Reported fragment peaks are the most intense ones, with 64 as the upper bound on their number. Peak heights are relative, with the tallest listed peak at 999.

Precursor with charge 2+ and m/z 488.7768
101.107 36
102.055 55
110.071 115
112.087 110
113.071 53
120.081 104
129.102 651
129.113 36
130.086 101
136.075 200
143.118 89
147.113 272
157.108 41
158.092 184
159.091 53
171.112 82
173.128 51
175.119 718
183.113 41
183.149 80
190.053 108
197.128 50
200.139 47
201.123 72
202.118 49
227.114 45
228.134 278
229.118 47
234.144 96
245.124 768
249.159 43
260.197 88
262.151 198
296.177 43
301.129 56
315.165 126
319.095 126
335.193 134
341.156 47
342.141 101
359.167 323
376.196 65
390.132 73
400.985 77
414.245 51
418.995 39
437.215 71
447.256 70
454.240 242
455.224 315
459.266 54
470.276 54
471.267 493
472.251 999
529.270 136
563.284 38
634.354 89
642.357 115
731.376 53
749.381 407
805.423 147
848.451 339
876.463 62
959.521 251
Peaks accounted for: 101.107 [a1]; 129.102 [y1-H2O]; 130.086 [y1-NH3]; 147.113 [y1]; 159.091 [Imm-W]; 234.144 [y2]; 335.193 [y3]; 634.354 [y5]; 642.357 [b5]; 731.376 [y6-H2O]; 749.381 [y6]; 848.451 [y7]
Interpretation: KVDWLTSK
Reliability: firm, 99%
Modifications: none | Formula: C45H73N11O13 | Share of listed intensity explained: 23% | Neutral mass: 975.539 Da

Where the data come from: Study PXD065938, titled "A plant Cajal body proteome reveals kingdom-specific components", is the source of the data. The sample material stems from Nicotiana benthamiana. Protease: trypsin. The software merged each recognised isotope cluster into one peak at charge 1.